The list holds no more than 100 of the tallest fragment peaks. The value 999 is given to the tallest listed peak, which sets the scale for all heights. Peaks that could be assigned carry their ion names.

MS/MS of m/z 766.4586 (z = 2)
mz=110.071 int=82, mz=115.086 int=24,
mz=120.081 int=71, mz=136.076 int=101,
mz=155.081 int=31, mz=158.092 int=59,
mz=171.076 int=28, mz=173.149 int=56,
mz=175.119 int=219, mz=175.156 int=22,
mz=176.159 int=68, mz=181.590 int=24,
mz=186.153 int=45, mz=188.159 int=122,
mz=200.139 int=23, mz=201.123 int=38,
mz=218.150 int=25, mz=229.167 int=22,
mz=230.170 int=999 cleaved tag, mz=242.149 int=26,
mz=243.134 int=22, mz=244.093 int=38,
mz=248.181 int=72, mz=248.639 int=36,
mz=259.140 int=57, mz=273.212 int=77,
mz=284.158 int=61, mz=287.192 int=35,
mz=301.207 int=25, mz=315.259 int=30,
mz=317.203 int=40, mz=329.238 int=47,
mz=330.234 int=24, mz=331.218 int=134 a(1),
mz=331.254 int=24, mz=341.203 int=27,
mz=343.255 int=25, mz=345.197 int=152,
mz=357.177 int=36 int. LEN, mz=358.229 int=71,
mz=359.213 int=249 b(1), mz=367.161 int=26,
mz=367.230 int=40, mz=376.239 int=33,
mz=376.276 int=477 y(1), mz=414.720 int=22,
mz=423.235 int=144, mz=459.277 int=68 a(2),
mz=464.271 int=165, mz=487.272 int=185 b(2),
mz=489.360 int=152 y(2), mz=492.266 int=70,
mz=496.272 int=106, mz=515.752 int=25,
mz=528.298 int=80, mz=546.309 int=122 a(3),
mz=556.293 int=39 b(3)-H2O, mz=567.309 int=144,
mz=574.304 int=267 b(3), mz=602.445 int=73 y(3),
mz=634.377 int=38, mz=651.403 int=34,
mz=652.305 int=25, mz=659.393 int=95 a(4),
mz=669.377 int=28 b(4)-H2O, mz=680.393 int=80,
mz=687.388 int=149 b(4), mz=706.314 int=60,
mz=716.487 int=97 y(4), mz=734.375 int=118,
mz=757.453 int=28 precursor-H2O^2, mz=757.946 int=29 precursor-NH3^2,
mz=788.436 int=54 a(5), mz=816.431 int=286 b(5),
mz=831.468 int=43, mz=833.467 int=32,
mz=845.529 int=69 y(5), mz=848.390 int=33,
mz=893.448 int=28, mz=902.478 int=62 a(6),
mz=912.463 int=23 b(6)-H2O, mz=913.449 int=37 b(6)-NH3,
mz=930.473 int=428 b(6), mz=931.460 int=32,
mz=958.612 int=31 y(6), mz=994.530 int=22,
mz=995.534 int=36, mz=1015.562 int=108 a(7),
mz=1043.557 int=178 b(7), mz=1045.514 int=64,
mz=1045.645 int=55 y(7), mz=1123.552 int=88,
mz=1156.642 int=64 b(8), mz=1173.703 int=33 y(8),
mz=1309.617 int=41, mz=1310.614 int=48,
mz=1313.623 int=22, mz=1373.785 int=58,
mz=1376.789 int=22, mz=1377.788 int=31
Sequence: (+229.16)-EQSLENLIK(+229.16)
Estimated confidence: almost certain
Could also be: none
Elemental formula: C62[13C]8H120N14[15N]2O21; Calculated mass: 1530.9023 Da; Precursor mass error: +0.2 ppm; Explained intensity: 55%; Cleavages seen: 8 of 8; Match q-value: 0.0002; Precursor neutral mass: 1530.903 Da; Residues the ladder does not order: none
Apparently also in the isolation window: (+229.16)-HEALM(+15.99)SDLSAYGSSIQALR [z=3] - y(1) 175.119, b(2) 496.272, b(3) 567.309, b(4) 680.393, y(8) 831.468, y(9) 994.530

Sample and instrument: The biological material was derived from Sus scrofa domesticus. The sample: material: lung tissue; tmt mix: control and hydrogen sulfide inhalation lung samples; fraction: fraction 4. The enzyme used for digestion was trypsin. Spectra were recorded on Orbitrap Fusion Lumos using HCD fragmentation.